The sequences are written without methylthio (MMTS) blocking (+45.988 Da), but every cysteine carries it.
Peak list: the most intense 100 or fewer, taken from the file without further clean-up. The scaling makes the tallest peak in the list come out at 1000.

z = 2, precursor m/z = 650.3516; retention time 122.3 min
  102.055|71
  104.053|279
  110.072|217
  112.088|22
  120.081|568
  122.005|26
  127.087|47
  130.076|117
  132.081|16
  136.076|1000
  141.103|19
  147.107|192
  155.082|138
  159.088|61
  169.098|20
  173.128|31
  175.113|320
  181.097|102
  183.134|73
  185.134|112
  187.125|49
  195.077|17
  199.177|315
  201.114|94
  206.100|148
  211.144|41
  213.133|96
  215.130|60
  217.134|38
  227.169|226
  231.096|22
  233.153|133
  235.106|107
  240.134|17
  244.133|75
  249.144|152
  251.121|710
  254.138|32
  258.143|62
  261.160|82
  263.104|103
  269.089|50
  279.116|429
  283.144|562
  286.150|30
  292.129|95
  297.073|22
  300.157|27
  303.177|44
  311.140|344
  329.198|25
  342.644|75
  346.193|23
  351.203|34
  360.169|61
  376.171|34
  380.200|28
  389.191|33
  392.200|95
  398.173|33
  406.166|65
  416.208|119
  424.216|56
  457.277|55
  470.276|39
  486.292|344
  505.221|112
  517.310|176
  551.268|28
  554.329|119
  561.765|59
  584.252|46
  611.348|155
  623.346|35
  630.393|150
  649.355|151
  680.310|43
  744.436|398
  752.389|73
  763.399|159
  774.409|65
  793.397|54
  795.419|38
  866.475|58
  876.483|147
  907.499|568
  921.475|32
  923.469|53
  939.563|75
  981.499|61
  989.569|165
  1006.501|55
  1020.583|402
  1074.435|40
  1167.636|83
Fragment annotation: 104.05: Imm-M, 112.09: Imm-R-NH3, 120.08: Imm-F, 136.08: Imm-Y, 251.12: a2+, 261.16: internal-FL, 279.12: b2+, 286.15: y2-NH3+, 303.18: y2+, 392.20: b3+, 517.31: y4+, 630.39: y5+, 744.44: y6+, 907.50: y7+, 1020.58: y8+
Peptide call: MFLYNLTLQR selected as M+1, probability 0.90
PTMs: none; Elemental formula: C60H95N15O15S; Calculated monoisotopic mass: 1297.6853 Da; Cleavages seen: 6 of 9; Precursor neutral mass: 1298.689 Da (M+1 peak); Residues the ladder does not order: M1-F2, T7-L8, Q9-R10
Probable co-eluting peptide: ILCFYGPPGVGK, 2+, precursor 648.83. Ions: 376.17: b3+, 457.28: y5+, 554.33: y6+, 611.35: y7+, 774.41: y8+

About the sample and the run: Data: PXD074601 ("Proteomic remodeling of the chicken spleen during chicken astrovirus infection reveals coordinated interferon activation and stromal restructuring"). The sample is from Gallus gallus. Conditions of this sample: strain: specific-pathogen-free White Leghorn; material: spleen; time: 4 days post-infection. The enzyme used for digestion was trypsin. MS/MS acquired on Q Exactive.